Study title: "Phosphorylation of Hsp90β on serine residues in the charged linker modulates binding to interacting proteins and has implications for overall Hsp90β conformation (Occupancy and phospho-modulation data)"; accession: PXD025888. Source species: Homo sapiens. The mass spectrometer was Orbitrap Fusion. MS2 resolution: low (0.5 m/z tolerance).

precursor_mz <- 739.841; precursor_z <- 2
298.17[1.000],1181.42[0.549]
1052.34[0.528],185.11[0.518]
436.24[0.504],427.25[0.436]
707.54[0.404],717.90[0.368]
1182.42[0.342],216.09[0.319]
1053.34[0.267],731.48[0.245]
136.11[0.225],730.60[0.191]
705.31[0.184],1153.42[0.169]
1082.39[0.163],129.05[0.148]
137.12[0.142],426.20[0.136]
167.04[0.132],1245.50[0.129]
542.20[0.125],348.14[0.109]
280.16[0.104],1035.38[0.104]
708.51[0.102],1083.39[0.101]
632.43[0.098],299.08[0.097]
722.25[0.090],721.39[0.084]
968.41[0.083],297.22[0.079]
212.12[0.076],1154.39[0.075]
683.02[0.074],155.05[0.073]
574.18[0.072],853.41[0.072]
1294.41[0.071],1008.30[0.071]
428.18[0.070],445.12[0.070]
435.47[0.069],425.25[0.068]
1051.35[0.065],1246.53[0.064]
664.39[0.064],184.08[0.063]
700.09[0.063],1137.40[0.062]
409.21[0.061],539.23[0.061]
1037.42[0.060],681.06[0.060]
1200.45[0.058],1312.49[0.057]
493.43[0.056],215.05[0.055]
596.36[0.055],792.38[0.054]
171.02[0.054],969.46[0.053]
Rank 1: TNYNDR[+10.0083]YDEIR[+10.0083] 99%
PTMs: a heavy SILAC label on R6 and a heavy SILAC label on R11 | Calculated monoisotopic mass: 1477.6701 Da | Protein: Large ribosomal subunit protein eL8 (RPL7A, P62424) | Residues whose order the peaks leave open: T1-N2, Y3-D5
Peak assignments:
298.17[1.000] y2,1181.42[0.549] b9
1052.34[0.528] b8,185.11[0.518] y1
436.24[0.504] y6^2,427.25[0.436] y3
707.54[0.404] ?,717.90[0.368] ?
1182.42[0.342] b9+i,216.09[0.319] b2
1053.34[0.267] b8+i,731.48[0.245] ?
136.11[0.225] imm Y,730.60[0.191] precursor-18^2
705.31[0.184] y5,1153.42[0.169] a9
1082.39[0.163] y8-18,129.05[0.148] ?
137.12[0.142] ?,426.20[0.136] ?
167.04[0.132] y1-18,1245.50[0.129] y9-18
542.20[0.125] y4,348.14[0.109] ?
280.16[0.104] y2-18,1035.38[0.104] b8-17
708.51[0.102] ?,1083.39[0.101] y8-18+i
632.43[0.098] y9^2,299.08[0.097] ?
722.25[0.090] ?,721.39[0.084] ?
968.41[0.083] y7-18,297.22[0.079] ?
212.12[0.076] ?,1154.39[0.075] ?
683.02[0.074] ?,155.05[0.073] ?
574.18[0.072] ?,853.41[0.072] y6-18
1294.41[0.071] b10,1008.30[0.071] ?
428.18[0.070] y3+i,445.12[0.070] ?
435.47[0.069] ?,425.25[0.068] ?
1051.35[0.065] ?,1246.53[0.064] ?
664.39[0.064] ?,184.08[0.063] ?
700.09[0.063] ?,1137.40[0.062] ?
409.21[0.061] y3-18,539.23[0.061] ?
1037.42[0.060] ?,681.06[0.060] ?
1200.45[0.058] ?,1312.49[0.057] ?
493.43[0.056] ?,215.05[0.055] ?
596.36[0.055] ?,792.38[0.054] ?
171.02[0.054] ?,969.46[0.053] ?